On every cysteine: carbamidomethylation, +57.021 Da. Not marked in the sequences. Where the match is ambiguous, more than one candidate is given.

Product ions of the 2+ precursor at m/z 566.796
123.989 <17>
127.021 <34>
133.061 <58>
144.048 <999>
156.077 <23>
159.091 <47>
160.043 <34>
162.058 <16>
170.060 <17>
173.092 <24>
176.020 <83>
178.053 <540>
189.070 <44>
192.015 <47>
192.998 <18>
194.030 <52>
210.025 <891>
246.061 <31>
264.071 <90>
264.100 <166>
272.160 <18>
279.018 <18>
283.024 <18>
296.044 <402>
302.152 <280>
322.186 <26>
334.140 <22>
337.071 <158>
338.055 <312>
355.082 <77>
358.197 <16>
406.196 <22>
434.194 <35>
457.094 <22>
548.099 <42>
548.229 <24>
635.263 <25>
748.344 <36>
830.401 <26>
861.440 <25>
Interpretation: TAVLLSEEDR
Confidence: 65%
Close rivals: anything else (35%)
Observed mass: 1131.577 Da
Fragment matches: {"b2": 173.09, "b3": 272.16, "y4": 548.23, "y5": 635.26, "y6": 748.34, "y7": 861.44}

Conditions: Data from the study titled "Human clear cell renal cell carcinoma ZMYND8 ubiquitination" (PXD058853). The sample material stems from Homo sapiens. The study asks how the ubiquitin ligase adaptor SPOP modifies ZMYND8 in clear cell renal cell carcinoma and drives mTOR inhibitor resistance. For this dataset, tagged ZMYND8 was co-expressed with ubiquitin and SPOP in 293T cells and immunopurified (anti-HA or anti-Flag) to map ubiquitination sites. Recorded for this sample: strain: HEK293T; material: cell lysate immunoprecipitate; genotype: overexpression of tagged ZMYND8, ubiquitin and SPOP. Protein cleavage by trypsin. Instrument | LTQ Orbitrap Elite. Peaks come from MaxQuant's processed lists, in which most multiply charged fragments are given as 1+.